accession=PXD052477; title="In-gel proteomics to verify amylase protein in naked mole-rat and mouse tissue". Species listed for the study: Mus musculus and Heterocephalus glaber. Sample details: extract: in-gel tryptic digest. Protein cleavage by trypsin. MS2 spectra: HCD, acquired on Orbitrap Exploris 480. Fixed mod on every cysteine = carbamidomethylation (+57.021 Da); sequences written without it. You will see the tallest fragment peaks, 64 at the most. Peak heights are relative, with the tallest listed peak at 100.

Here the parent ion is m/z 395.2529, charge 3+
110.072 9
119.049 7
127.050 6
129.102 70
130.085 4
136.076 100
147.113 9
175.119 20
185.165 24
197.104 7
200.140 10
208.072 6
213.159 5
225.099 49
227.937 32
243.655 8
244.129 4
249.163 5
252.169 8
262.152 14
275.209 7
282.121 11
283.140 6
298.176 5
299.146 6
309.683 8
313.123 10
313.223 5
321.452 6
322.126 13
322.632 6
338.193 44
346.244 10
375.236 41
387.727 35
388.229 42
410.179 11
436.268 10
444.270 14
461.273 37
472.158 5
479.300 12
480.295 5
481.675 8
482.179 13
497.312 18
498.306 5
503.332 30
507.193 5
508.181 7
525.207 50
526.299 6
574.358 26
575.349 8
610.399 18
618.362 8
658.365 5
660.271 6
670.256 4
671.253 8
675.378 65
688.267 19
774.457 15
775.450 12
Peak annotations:
ion	m/z
y1 +K	147.113
y2 +K	275.209
y3 +A	346.244
y4 +D	461.273
y5 +L	574.358
y7 +SL	774.457
y8++ +P	436.268
b3 +KLA	313.223
b5 +PS	497.312
b6 +L	610.399
y1-H2O	129.102
y1-NH3	130.085
b5-H2O	479.300
Suggested sequence: KLAPSLLDAKK
How sure: 99%
Alternative assignments: none
Molecular formula: C54H98N14O15; Calculated mass: 1182.7336 Da; Error: +2.8 ppm; Share of listed intensity explained: 22%; Backbone bonds with an ion: 8 of 10; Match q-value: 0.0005; Source protein: Glycine N-acyltransferase-like protein (LOC101711412, G5AP41); Location: 141-151; Protein's organism: Heterocephalus glaber; Residues the ladder does not order: K1-A3